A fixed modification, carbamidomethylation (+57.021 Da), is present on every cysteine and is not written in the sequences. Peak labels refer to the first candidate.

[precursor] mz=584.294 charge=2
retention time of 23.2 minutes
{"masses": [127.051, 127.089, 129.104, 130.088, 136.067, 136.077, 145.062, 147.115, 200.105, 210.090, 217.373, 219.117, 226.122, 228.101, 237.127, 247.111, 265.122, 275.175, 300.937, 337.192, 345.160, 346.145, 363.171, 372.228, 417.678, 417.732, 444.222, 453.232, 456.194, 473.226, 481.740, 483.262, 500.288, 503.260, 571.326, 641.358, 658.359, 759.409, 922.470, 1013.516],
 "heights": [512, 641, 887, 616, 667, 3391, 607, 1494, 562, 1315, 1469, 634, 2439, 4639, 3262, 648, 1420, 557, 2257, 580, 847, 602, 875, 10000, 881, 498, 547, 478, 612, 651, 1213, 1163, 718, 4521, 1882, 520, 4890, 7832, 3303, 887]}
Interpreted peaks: 147.115 y1 +K, 275.175 y2 +Q, 372.228 y3 +P, 500.288 y4 +Q, 571.326 y5 +A, 658.359 y6 +S, 759.409 y7 +T, 922.470 y8 +Y, 145.062 b2 +GS, 129.104 y1-18, 130.088 y1-17, 483.262 y4-17, 453.232 y8-17^2, 503.260 y9-18^2, 127.051 b2-18, 228.101 b3-18, 200.105 AQ internal, 226.122 QP internal, 237.127 TY-28 internal, 247.111 TY-18 internal, 265.122 TY internal, 136.077 Imm-Y
Proposed peptide: GSTYTSAQPQK [99%]
Chemical formula: C49H78N14O19; Calculated monoisotopic mass: 1166.5568 Da; Protein match: Cell division protein FtsA (ftsA, A0AAW9K7F0); Location: 387-397; Neutral mass: 1166.573 Da; Residues the ladder does not order: G1-S2

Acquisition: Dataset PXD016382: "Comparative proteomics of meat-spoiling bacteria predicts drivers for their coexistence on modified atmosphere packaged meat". Recorded for this sample: material: bacterial cells; medium: meat simulation medium; time: exponential growth phase. Peptides were produced with trypsin as the protease. Fragmentation was carried out by HCD, with Q Exactive HF-X as the instrument.